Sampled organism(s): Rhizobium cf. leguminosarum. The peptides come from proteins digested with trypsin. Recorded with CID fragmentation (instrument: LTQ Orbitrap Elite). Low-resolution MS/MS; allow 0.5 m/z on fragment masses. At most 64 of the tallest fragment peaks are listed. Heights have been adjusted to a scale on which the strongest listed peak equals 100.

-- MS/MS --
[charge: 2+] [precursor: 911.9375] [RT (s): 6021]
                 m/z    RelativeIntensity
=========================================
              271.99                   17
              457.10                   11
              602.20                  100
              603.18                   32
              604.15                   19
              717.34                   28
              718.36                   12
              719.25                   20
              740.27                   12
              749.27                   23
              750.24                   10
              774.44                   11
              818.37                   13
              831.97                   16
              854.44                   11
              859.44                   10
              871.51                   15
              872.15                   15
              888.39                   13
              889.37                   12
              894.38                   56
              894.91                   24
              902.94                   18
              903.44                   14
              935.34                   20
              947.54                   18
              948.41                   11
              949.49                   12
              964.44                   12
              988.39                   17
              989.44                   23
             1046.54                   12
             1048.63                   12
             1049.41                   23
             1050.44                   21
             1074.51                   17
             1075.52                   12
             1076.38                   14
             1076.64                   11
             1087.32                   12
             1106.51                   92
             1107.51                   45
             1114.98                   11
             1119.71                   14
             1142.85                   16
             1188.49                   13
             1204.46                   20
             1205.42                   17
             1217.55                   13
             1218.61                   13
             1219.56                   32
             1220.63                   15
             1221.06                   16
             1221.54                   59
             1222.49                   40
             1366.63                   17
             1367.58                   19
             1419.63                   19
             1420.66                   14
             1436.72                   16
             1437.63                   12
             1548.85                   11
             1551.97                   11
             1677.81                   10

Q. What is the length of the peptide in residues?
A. Peptide length = 15 residues.

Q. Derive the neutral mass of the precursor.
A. 1821.860 Da, found by subtracting 1.00728 from the m/z and multiplying the difference by 2.

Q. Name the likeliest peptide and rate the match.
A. DIDIFLGNWM(+15.99)PTQEK [near certain, 99%]

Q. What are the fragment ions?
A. 602.20 is y(5), 1106.51 is y(9), 1221.54 is b(10), 1107.51 is y(9) M+1, 1222.49 is b(10) M+1, 603.18 is y(5) M+1, 1219.56 is y(10), 717.34 is b(6), 1049.41 is y(8), 749.27 is y(6), 935.34 is y(7), 1204.46 is b(10)-NH3, 1419.63 is b(12), 902.94 is parent-H2O++, 1205.42 is b(10)-NH3 M+1, 1074.51 is b(9), 1366.63 is y(11), 1220.63 is y(10) M+1, 1420.66 is b(12) M+1, 888.39 is b(8), 740.27 is y(12)++, 1075.52 is b(9) M+1, 718.36 is b(6) M+1, 854.44 is y(14)++, 774.44 is b(7), 457.10 is b(4), 750.24 is y(6) M+1

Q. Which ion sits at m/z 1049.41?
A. For m/z 1049.41, the assignment is y(8): the last 8 residues (NWMPTQEK), charge 1+.

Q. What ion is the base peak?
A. The signal at m/z 602.20 corresponds to y(5), namely the last 5 residues (PTQEK), charge 1+.

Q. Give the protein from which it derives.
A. Glycine/betaine ABC transporter substrate-binding protein (A4U53_02535, A0A179BQW5, Rhizobium leguminosarum), residues 81 to 95; it is shared, with other genes numbering 12.